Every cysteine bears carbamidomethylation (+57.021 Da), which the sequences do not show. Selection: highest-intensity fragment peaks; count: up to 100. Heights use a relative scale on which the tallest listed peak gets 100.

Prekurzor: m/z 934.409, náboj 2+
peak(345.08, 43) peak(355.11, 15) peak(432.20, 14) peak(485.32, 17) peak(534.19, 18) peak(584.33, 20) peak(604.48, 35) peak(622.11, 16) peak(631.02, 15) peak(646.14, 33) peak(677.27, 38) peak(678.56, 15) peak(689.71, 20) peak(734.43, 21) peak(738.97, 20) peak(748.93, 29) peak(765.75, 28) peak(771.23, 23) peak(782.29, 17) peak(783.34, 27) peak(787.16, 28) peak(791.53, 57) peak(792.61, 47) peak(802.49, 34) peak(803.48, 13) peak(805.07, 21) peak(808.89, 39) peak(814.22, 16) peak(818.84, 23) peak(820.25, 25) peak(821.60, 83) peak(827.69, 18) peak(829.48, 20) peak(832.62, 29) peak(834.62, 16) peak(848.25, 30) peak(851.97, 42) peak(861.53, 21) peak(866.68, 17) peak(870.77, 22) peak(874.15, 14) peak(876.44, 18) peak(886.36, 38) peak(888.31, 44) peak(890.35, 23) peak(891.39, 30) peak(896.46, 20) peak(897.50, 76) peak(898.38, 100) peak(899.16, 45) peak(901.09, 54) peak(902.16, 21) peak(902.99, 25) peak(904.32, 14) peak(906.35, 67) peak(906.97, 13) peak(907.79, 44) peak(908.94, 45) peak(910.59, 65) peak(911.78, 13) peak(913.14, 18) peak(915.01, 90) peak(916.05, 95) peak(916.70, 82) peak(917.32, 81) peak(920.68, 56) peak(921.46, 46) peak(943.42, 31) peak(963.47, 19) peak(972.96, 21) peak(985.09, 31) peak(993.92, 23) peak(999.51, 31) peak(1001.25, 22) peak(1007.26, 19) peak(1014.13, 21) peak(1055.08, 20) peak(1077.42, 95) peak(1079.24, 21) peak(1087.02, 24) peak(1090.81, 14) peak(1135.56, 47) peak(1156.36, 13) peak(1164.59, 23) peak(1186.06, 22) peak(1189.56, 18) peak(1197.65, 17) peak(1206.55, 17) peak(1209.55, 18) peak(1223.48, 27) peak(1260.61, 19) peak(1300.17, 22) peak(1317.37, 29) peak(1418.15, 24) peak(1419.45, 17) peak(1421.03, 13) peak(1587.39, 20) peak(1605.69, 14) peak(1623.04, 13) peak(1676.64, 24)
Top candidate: (+42.01)-MEQNTSSQENGSTSVAR
ID confidence: near certain, 99%
PTMs: acetylation on the N-terminus | Chemical formula: C71H118N24O33S | Calculated monoisotopic mass: 1866.8014 Da | Matched intensity: 18% | Backbone bonds with an ion: 10 of 16 | Source protein: UDP-glucuronate decarboxylase (KP509_16G012500, A0A8T2T2D1) | Protein positions: 1-17 | Order taken from the database: Q3-T5, G11-T13, V15-R17
What each peak is:
y3: 345.08
y4: 432.20
b5: 646.14
y7: 677.27
y15++: 783.34
y8: 791.53
b7: 820.25
y16++: 848.25
y9: 920.68
b9: 1077.42
y11: 1135.56
b12-H2O: 1317.37
b13-NH3: 1419.45
b15-NH3: 1605.69
b16-NH3 or y16-H2O: 1676.64

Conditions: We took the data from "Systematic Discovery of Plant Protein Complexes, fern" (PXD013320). Sample: Ceratopteris richardii. The sample: run type: fraction series; material: frond extract; extract: native extract, size exclusion chromatography. Digested with trypsin. Acquired on Orbitrap Fusion. MS2 resolution: low (0.5 m/z tolerance).